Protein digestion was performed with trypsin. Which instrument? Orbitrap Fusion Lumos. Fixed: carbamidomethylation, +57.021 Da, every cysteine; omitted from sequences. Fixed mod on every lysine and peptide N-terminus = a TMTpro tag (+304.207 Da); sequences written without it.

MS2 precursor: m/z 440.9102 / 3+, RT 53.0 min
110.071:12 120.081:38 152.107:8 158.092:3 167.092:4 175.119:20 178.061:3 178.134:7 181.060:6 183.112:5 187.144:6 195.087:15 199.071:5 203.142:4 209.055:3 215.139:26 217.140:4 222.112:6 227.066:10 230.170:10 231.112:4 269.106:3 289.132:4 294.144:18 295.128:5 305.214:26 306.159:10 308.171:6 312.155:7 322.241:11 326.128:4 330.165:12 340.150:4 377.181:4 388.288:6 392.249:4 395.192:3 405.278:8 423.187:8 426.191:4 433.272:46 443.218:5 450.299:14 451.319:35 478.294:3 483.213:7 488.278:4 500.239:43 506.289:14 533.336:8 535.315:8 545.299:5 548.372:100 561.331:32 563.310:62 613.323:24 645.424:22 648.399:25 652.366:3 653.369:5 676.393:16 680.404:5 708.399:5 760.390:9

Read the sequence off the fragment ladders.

The precursor, m/z 440.9102 with charge state 3+, has neutral mass 1319.709 Da.

Series: y; read from: C-terminus; start: water plus a proton (19.018):
y1 175.119: +156.101 = R
y2 306.159: +131.040 = M
y3 443.218: +137.059 = H
y4 500.239: +57.021 = G
y5 613.323: +113.084 = L/I
y6 760.390: +147.067 = F
Step from the last y ion to MH+: 560.33 = maybe Q + Q, after taking off the terminal +304.21

Take a proton (1.007) as the start and read the b series from the N-terminus:
b1 433.272: +432.265 = Q with the terminal +304.21
b2 561.331: +128.059 = Q
b3 708.399: +147.068 = F

The matched sequence, QQFLGHMR, has a theoretical mass of 1319.709 Da. The masses do not tell L from I, so that choice is not read from the ladders.

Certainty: 99%
Identified fragments:
433.272  b1
500.239  y4
120.081  F immonium
561.331  b2
305.214  intact tag
613.323  y5
175.119  y1
110.071  H immonium
306.159  y2
760.390  y6
533.336  a2
405.278  a1
483.213  y4-17
308.171  int LGH
222.112  y3^2+
443.218  y3
708.399  b3
680.404  a3
326.128  int GHM
426.191  y3-17
289.132  y2-17
158.092  y1-17